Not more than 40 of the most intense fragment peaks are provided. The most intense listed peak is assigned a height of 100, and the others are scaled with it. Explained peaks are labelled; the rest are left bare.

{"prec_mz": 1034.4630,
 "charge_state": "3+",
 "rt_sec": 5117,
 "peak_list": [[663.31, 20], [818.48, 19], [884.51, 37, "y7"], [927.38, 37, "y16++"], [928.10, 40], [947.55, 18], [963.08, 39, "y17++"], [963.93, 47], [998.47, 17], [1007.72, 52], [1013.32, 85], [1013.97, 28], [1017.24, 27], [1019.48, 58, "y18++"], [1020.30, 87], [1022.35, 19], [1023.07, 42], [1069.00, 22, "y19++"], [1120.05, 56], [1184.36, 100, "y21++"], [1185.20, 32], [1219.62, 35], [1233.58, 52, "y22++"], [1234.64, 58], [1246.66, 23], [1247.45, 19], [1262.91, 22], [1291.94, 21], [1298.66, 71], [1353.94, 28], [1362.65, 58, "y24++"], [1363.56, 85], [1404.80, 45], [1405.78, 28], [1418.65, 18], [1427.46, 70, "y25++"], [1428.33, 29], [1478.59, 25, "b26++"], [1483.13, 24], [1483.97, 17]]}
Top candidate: M(+15.99)TEEEVETVLAGHEDSNGC(+57.02)INYEAFLK
Confidence: 90%
Modified residues: oxidation on M1 and carbamidomethylation on C19; Mass error: +1.0 ppm; Share of listed intensity explained: 31%; Backbone bonds with an ion: 10 of 26; Protein: Myosin light chain 6B (Myl6b, Q8CI43); Protein's organism: Mus musculus; Measured neutral mass: 3100.367 Da; Order not fixed by the main ion series: M1-T2, E7-T8, G12-I20, N21-L26

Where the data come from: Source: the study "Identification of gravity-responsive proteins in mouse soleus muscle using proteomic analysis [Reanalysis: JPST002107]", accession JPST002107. The sample was obtained from Mus musculus. The sample was digested using trypsin. The mass spectrometer used was LTQ Orbitrap Elite, with CID as the fragmentation method. Fragments were measured at unit resolution, so match them within 0.5 m/z.